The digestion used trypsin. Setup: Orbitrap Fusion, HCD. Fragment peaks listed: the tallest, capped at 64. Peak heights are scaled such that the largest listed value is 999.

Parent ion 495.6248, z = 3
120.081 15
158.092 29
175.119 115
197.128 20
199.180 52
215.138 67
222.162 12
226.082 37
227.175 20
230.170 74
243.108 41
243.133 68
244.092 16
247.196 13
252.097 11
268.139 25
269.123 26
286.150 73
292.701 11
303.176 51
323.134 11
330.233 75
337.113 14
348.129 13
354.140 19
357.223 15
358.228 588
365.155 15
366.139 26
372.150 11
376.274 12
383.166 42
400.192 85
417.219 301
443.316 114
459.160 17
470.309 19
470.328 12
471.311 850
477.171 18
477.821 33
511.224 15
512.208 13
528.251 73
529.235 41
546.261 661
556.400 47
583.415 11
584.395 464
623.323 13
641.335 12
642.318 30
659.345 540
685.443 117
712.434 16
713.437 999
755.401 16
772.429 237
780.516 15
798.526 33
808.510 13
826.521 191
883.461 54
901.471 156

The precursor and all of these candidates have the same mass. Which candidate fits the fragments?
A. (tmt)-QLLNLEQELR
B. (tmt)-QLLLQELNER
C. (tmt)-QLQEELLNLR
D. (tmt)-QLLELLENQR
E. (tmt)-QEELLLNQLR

Final answer: D, (tmt)-QLLELLENQR. In terms of matched b and y ions, the counts are 5 for A, 5 for B, 3 for C, 12 for D and 2 for E.

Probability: 0.99
Peak identities:
  158.092 y1-NH3
  175.119 y1
  199.180 int(LL-CO)
  215.138 int(LE-CO)
  226.082 int(EN-H2O)
  227.175 int(LL)
  230.170 cleaved tag
  243.108 int(NQ)
  243.133 int(LE)
  244.092 int(EN)
  286.150 y2-NH3
  303.176 y2
  330.233 a1
  354.140 int(ENQ-H2O)
  358.228 b1
  372.150 int(ENQ)
  400.192 y3-NH3
  417.219 y3
  443.316 a2
  471.311 b2
  528.251 y4-H2O
  529.235 y4-NH3
  546.261 y4
  556.400 a3
  584.395 b3
  641.335 y5-H2O
  642.318 y5-NH3
  659.345 y5
  685.443 a4
  713.437 b4
  755.401 y6-NH3
  772.429 y6
  798.526 a5
  808.510 b5-H2O
  826.521 b5
  883.461 y7-H2O
  901.471 y7